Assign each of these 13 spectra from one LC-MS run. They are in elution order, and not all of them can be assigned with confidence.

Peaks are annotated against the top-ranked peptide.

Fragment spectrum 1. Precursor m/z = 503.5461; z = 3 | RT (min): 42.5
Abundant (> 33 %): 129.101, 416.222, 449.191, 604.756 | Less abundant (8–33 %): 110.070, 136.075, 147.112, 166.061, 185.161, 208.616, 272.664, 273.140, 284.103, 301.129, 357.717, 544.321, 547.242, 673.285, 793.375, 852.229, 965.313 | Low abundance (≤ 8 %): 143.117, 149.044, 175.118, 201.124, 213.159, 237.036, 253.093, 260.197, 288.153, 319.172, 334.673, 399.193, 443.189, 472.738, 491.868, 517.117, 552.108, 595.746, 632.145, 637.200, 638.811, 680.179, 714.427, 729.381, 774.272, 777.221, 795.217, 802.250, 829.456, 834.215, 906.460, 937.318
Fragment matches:
ion	m/z
y1 +R	175.118
y3 +GS	319.172
y4 +P	416.222
y4++	208.616
y5 +K	544.321
y5++	272.664
y7 +GI	714.427
y7++	357.717
y8 +D	829.456
y9++ +D	472.738
y10++ +C(+45.99)	547.242
y11++ +D	604.756
y12++ +H	673.285
y12+++	449.191
b2 +YH	301.129
b5 +DC(+45.99)D	680.179
b7 +DG	852.229
b8 +I	965.313
b7-H2O	834.215
a8	937.318
internal-HD	253.093
internal-HDC(+45.99)D	517.117
imm. H	110.070
imm. Y	136.075
Peptide: YHDC(+45.99)DDGIKPGSR, firm
Mods: methylthio (MMTS) blocking on C4
Calculated monoisotopic mass: 1507.6184 Da
Stretches of unproven order: G11-S12

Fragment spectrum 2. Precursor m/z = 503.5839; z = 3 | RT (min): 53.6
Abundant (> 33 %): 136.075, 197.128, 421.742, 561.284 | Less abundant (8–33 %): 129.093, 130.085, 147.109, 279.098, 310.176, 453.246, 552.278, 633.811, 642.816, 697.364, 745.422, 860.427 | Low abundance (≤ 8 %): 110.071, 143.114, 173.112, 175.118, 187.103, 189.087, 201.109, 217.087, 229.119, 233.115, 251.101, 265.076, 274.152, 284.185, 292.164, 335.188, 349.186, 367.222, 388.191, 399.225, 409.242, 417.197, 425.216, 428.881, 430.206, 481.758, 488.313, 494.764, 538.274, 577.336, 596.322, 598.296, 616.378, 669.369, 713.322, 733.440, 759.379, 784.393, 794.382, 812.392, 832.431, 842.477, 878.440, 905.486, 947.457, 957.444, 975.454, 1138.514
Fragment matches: none made
Peptide: unidentified

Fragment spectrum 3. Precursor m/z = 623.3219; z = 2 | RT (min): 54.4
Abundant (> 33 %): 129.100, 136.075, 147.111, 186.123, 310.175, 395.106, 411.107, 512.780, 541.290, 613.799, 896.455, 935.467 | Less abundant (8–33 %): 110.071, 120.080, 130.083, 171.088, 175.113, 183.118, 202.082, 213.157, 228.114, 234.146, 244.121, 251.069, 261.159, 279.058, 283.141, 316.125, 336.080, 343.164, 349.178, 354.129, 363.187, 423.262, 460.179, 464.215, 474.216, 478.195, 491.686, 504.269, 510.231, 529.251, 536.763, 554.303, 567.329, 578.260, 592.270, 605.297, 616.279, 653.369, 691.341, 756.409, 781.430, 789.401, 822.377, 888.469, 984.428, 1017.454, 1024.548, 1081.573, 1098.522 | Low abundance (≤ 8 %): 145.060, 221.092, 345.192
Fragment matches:
ion	m/z
y1 +K	147.111
y2 +Y	310.175
y3 +L	423.262
y4 +M	554.303
y5 +V	653.369
y6 +Q	781.430
y7 +D	896.455
y8 +K	1024.548
y8++	512.780
y9 +G	1081.573
y9++	541.290
b2 +YG	221.092
b4 +KD	464.215
b5 +Q	592.270
b6 +V	691.341
b7 +M	822.377
b8 +L	935.467
b9 +Y	1098.522
y8-NH3++	504.269
internal-GK	186.123
internal-DQV	343.164
imm. Y	136.075
Peptide: YGKDQVMLYK as its M+1 isotope, firm
Mods: none
Calculated monoisotopic mass: 1243.6271 Da
From protein: glutathione-disulfide reductase (HPBE_LOCUS19812, A0A183GCC4)
Residues: 85-94
Stretches of unproven order: none

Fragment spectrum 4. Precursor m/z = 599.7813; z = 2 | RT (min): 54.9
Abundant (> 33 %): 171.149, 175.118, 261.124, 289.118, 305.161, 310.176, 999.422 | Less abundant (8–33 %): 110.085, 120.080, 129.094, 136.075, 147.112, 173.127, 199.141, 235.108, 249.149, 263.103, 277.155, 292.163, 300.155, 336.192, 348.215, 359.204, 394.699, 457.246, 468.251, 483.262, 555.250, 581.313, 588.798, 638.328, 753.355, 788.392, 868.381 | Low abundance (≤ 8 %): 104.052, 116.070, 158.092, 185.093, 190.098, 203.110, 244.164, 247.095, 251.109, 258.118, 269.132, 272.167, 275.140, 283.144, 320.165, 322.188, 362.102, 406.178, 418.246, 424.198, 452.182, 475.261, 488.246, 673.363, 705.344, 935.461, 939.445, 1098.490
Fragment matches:
ion	m/z
y1 +R	175.118
y4 +SVN	475.261
y5 +Y	638.328
y6 +D	753.355
y7 +D	868.381
y8 +M	999.422
y9 +V	1098.490
y1-NH3	158.092
a2	171.149
internal-MDD	362.102
imm. M	104.052
imm. Y	136.075
Peptide: VVMDDYSVNR as its M+1 isotope, firm
Mods: none
Calculated monoisotopic mass: 1196.5496 Da
From protein: Sulfhydryl oxidase (HPBE_LOCUS15787, A0A183G339)
Residues: 152-161
Stretches of unproven order: S7-N9

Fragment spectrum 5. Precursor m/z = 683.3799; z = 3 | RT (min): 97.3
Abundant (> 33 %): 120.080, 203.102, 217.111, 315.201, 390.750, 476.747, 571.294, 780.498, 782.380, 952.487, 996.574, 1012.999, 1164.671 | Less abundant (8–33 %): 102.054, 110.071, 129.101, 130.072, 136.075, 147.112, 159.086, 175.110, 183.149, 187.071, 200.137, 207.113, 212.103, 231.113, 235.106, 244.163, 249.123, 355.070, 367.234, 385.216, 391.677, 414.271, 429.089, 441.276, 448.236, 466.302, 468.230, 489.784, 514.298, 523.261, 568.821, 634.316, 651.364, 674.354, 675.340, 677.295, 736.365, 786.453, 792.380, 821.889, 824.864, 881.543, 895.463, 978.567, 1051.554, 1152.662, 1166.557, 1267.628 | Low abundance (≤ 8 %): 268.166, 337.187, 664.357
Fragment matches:
ion	m/z
y1 +K	147.112
y3 +PA	315.201
y4 +V	414.271
y8	780.498
y8++	390.750
y9 +T	881.543
y9++	441.276
y10 +D	996.574
y12 +GV	1152.662
b3 +RLD	385.216
b7	782.380
b8 +L	895.463
b8++	448.236
b9 +G	952.487
b9++	476.747
b10 +V	1051.554
b12 +DT	1267.628
b12++	634.316
y1-H2O	129.101
y2-H2O	200.137
y10-H2O	978.567
y10-H2O++	489.784
b9-NH3++	468.230
internal-GE	187.071
internal-PN	212.103
internal-PIG	268.166
internal-PIGV	367.234
internal-PIGVV	466.302
imm. E	102.054
Peptide: RLDGEPNLGVDTPIGVVPAK as its M+1 isotope, firm
Mods: none
Calculated monoisotopic mass: 2046.1110 Da
Stretches of unproven order: R1-D3, G4-N7, P13-V16, P18-A19

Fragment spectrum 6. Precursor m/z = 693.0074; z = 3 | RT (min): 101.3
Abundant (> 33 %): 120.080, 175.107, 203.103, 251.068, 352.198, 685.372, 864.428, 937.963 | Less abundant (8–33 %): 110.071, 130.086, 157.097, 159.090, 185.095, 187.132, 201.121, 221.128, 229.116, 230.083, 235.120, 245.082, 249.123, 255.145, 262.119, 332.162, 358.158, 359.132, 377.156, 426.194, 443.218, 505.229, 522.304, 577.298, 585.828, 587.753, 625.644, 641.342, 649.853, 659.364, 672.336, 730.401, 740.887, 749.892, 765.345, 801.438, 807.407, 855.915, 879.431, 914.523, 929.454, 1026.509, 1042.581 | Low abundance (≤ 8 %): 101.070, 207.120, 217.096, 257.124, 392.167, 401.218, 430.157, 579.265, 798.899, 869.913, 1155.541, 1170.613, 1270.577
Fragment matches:
ion	m/z
y2 +HV	255.145
y3 +P	352.198
y5 +GL	522.304
y6 +H	659.364
y7 +A	730.401
y8 +A	801.438
y9 +L	914.523
y10 +Q	1042.581
y11++ +Q	585.828
y12++ +Q	649.853
y13++ +A	685.372
y14++ +E	749.892
y15++ +D	807.407
y16++ +N	864.428
y17++ +F	937.963
y17+++	625.644
b2 +TT	203.103
y12-NH3++	641.342
y14-H2O++	740.887
y15-NH3++	798.899
y16-NH3++	855.915
y17-NH3++	929.454
b2-H2O	185.095
b3-H2O	332.162
a2	175.107
internal-TF-CO	221.128
internal-PH	235.120
internal-TF	249.123
internal-QQ	257.124
internal-FN	262.119
internal-NDEA	430.157
imm. Q	101.070
imm. H	110.071
imm. F	120.080
Peptide: TTFNDEAQQQLAAHGLPHV, firm
Mods: none
Calculated monoisotopic mass: 2076.0025 Da
Stretches of unproven order: G15-L16, H18-V19

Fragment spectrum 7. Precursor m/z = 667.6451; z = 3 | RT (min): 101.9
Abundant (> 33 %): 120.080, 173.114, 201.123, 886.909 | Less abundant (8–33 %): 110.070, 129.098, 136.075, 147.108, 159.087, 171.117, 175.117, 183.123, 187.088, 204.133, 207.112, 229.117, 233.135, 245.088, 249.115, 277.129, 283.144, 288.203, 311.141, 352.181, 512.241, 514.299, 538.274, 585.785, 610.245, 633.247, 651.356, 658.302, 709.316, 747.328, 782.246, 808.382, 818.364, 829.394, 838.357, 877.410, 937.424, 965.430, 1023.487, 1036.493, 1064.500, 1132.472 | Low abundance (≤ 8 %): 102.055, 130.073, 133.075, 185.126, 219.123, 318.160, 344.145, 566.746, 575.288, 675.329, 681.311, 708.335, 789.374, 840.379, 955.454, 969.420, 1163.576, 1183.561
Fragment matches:
ion	m/z
y2 +GK	204.133
y7	747.328
y8 +A	818.364
y9 +F	965.430
y10 +V	1064.500
y11 +V	1163.576
y13++ +DH	708.335
y15++ +EI	829.394
y16++ +D	886.909
b2 +DL	229.117
b3 +D	344.145
b7	838.357
b8 +V	937.424
b9 +V	1036.493
b10 +F	1183.561
a2	201.123
imm. E	102.055
imm. H	110.070
imm. F	120.080
Peptide: DLDEIDHVVFAGNQEN(+0.98)GK, tentative; or DLDEIDHVVFAGN(+0.98)QENGK, speculative; or DLDEIDHVVFAGNQ(+0.98)ENGK, speculative
From protein: Oncosphere protein (HPBE_LOCUS290, A0A183F2E3)
Residues: 69-86

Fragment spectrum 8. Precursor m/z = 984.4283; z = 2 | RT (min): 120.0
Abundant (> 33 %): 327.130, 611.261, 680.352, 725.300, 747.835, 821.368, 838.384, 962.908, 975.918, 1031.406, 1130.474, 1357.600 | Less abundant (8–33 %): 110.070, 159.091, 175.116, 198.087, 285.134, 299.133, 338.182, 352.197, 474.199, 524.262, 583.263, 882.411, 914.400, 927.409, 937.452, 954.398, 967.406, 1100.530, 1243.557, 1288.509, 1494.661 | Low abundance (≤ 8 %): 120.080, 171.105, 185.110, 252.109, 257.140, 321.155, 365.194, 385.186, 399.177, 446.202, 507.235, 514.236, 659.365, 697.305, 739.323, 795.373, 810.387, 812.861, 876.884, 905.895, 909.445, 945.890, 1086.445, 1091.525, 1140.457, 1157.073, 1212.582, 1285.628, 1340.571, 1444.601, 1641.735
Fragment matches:
ion	m/z
y2 +YR	338.182
y3 +W	524.262
y5 +GV	680.352
y6 +D	795.373
y7 +S	882.411
y8 +C(+45.99)	1031.406
y9 +V	1130.474
y10 +L	1243.557
y11 +N	1357.600
y12 +H	1494.661
y12++	747.835
y13 +F	1641.735
y13++	821.368
y15++ +GE	914.400
b2 +(+26.02)-NG	198.087
b3 +E	327.130
b4 +F	474.199
b5 +H	611.261
b6 +N	725.300
b7 +L	838.384
b8 +V	937.452
b9 +C(+45.99)	1086.445
b11 +SD	1288.509
b13 +GV	1444.601
y2-NH3	321.155
y3-NH3	507.235
y11-NH3	1340.571
y12-NH3++	739.323
y13-NH3++	812.861
y14-H2O++	876.884
y15-NH3++	905.895
a3	299.133
a4	446.202
a5	583.263
a6	697.305
a7	810.387
precursor-NH3++	975.918
internal-HN	252.109
internal-FH-CO	257.140
internal-FH	285.134
internal-HNL	365.194
internal-FHN	399.177
imm. H	110.070
imm. F	120.080
imm. W	159.091
Peptide: (+26.02)-NGEFHNLVC(+45.99)SDGVWYR, good
Mods: an acetaldehyde adduct on the N-terminus and methylthio (MMTS) blocking on C9
Calculated monoisotopic mass: 1966.8454 Da
From protein: Sushi domain-containing protein (HPBE_LOCUS14078, A0A183FZB9)
Residues: 62-77
Stretches of unproven order: G12-V13, Y15-R16

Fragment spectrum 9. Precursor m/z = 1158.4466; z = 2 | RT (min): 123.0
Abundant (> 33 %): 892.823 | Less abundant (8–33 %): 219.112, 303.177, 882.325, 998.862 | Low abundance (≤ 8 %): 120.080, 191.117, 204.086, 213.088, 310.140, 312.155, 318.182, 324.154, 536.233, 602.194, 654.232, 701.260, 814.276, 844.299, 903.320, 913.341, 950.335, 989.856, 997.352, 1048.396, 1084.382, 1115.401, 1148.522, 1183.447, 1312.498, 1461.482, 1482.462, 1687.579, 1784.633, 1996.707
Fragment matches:
ion	m/z
y2 +QR	303.177
y5 +SC(+45.99)D	654.232
y7 +PM	882.325
y8 +D	997.352
y9 +S	1084.382
y10 +V	1183.447
y11 +E	1312.498
y12 +C(+45.99)	1461.482
y14 +PE	1687.579
y14++	844.299
y15 +P	1784.633
y15++	892.823
y16++ +D	950.335
y17 +P	1996.707
y17++	998.862
y18++ +V	1048.396
b2 +AF	219.112
b3 +V	318.182
y17-H2O++	989.856
a2	191.117
internal-PD	213.088
internal-PDP	310.140
internal-VPD	312.155
internal-PPE	324.154
internal-PDPPE	536.233
internal-PPEC(+45.99)E	602.194
internal-PPEC(+45.99)EV	701.260
imm. F	120.080
Peptide: AFVPDPPEC(+45.99)EVSDPMSC(+45.99)DQR as its M+2 isotope, good
Mods: methylthio (MMTS) blocking on C9 and methylthio (MMTS) blocking on C17
Calculated monoisotopic mass: 2312.8880 Da
From protein: Calcium binding EGF domain protein (HPBE_LOCUS5307, A0A183FFJ6)
Residues: 92-111
Stretches of unproven order: A1-F2, P7-E8, P14-M15, S16-D18, Q19-R20

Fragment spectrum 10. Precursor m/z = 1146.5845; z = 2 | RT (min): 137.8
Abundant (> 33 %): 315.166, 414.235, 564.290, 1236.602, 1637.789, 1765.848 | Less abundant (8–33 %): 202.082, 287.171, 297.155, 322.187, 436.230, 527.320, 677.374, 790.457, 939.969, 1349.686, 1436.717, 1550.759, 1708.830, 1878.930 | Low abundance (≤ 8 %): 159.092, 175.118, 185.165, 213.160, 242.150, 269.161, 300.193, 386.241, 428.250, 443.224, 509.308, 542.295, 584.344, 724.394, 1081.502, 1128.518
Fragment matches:
ion	m/z
y1 +R	175.118
y2 +F	322.187
y3 +N	436.230
y4 +Q	564.290
y5 +I	677.374
y6 +L	790.457
y10	1236.602
y11 +I	1349.686
y12 +S	1436.717
y13 +N	1550.759
y14 +S	1637.789
y15 +A	1708.830
y16 +G	1765.848
y17 +I	1878.930
y17++	939.969
b2 +NS	202.082
b3 +L	315.166
b4 +V	414.235
b5 +I	527.320
b6 +G	584.344
b3-H2O	297.155
b5-H2O	509.308
b8-H2O	724.394
a3	287.171
a4	386.241
internal-LV-CO	185.165
internal-LV	213.160
internal-IQ	242.150
internal-SLV	300.193
Peptide: NSLVIGASNSIN(-17.03)GYELIQNFR, fair

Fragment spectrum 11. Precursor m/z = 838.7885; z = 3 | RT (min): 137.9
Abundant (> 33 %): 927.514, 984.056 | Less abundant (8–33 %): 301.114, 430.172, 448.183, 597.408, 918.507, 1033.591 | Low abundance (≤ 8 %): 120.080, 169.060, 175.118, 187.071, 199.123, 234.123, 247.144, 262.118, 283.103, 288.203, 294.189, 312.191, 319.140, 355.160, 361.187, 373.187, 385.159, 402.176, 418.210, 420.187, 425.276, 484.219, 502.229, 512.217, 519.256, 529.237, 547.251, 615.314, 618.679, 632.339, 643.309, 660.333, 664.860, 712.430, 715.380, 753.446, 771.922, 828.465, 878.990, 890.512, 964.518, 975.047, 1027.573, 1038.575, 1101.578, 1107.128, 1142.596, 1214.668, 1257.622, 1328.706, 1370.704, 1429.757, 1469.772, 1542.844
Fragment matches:
ion	m/z
y1 +R	175.118
y2 +L	288.203
y5 +PVI	597.408
y6 +D	712.430
y8 +HD	964.518
y9 +H	1101.578
y10 +L	1214.668
y11 +N	1328.706
y11++	664.860
y12 +T	1429.757
y12++	715.380
y13 +I	1542.844
y13++	771.922
y14++ +I	828.465
y15++ +T	878.990
y16++ +P	927.514
y17++ +L	984.056
y18++ +V	1033.591
y19++ +F	1107.128
b2 +EG	187.071
b3 +N	301.114
b4 +F	448.183
b5 +V	547.251
b6 +L	660.333
y16-H2O++	918.507
y17-H2O++	975.047
b2-H2O	169.060
b3-H2O	283.103
b4-H2O	430.172
b5-H2O	529.237
b6-NH3	643.309
a4	420.187
a5	519.256
a6	632.339
internal-NF-CO	234.123
internal-FV	247.144
internal-NF	262.118
internal-LPT	312.191
internal-GNF	319.140
internal-NFV	361.187
internal-GNFV	418.210
internal-LPTI	425.276
imm. F	120.080
Peptide: EGNFVLPTIITNLHHDDPVILR as its M+1 isotope, firm
Mods: none
Calculated monoisotopic mass: 2512.3438 Da
Stretches of unproven order: E1-G2, H15-D16, P18-I20

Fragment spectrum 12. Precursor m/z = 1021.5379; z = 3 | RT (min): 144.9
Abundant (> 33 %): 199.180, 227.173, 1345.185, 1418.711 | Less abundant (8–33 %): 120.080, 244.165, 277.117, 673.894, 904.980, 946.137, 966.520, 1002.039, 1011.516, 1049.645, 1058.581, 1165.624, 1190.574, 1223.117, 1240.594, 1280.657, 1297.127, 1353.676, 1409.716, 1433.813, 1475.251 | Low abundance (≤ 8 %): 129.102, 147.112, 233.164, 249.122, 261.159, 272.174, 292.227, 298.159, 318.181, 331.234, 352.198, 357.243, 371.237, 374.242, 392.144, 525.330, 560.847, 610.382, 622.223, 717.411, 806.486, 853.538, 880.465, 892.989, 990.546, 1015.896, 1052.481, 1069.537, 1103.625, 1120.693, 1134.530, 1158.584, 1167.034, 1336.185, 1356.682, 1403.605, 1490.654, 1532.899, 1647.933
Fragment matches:
ion	m/z
y1 +K	147.112
y2 +P	244.165
y7	853.538
y9 +PV	1049.645
y9++	525.330
y10 +A	1120.693
y10++	560.847
y12++ +PQ(+0.98)	673.894
y13 +S	1433.813
y13++	717.411
y16++ +HDV	892.989
y17++ +F	966.520
y18++ +A	1002.039
y19++ +L	1058.581
y21++ +DV	1165.624
y23++ +DD	1280.657
y24++ +E	1345.185
y25++ +F	1418.711
y26++ +I	1475.251
b2 +II	227.173
b3 +F	374.242
b24++	1353.676
y1-H2O	129.102
y24-H2O++	1336.185
y25-H2O++	1409.716
a2	199.180
internal-IF-CO	233.164
internal-FE-CO	249.122
internal-IF	261.159
internal-FE	277.117
internal-FED	392.144
imm. F	120.080
Peptide: IIFEDDDVLAFHDVSPQ(+0.98)APVHFLVIPK, firm
Mods: deamidation on Q17
Calculated monoisotopic mass: 3061.5801 Da
Stretches of unproven order: D7-V8, H12-V14, P16-Q17, P19-V20, H21-V24

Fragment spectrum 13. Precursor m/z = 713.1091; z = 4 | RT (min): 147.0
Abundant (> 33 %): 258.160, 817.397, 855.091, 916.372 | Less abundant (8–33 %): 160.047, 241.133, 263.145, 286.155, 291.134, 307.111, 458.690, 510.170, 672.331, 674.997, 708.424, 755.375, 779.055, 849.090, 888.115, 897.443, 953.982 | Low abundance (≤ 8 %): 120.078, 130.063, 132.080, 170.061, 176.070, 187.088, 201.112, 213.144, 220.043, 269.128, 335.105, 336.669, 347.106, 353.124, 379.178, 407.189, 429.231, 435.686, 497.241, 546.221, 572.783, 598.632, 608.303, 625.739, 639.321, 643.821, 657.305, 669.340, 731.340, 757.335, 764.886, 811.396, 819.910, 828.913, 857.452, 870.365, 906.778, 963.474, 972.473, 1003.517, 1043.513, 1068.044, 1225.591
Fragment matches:
ion	m/z
y6	672.331
y6++	336.669
y8 +GK	857.452
y8++	429.231
y9 +D	972.473
y10 +A	1043.513
y11++ +T	572.783
y12++ +A	608.303
y13++ +A	643.821
y15++ +LE	764.886
y16++ +Q	828.913
y17++ +H	897.443
y17+++	598.632
y18++ +L	953.982
y19++ +V	1003.517
y20++ +E	1068.044
y21+++ +E	755.375
y22+++ +A	779.055
y23++ +D	1225.591
y23+++	817.397
y24+++ +L	855.091
y25+++ +V	888.115
b2 +WV	286.155
y16-H2O++	819.910
a2	258.160
Peptide: WVLDAEEVLHQLEAATADGKPEEAAR as its M+1 isotope, firm
Mods: none
Calculated monoisotopic mass: 2847.4039 Da
From protein: Laminin-like protein epi-1 (HPBE_LOCUS13574, A0A3P8ALL3)
Residues: 2046-2071
Stretches of unproven order: L12-E13, G19-K20, P21-R26

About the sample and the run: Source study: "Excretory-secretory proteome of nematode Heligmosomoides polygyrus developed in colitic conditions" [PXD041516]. Sample: Heligmosomoides polygyrus bakeri. The study compares the excretory-secretory proteins of Heligmosomoides polygyrus bakeri fourth-stage larvae, males and females, that developed in mice with dextran sulphate sodium-induced colitis or in untreated control mice. Larvae were collected six days after infection, cultured by sex, and their secreted proteins identified by LC-MS/MS. Enzyme: trypsin. The mass spectrometer used for acquisition was LTQ Orbitrap Elite.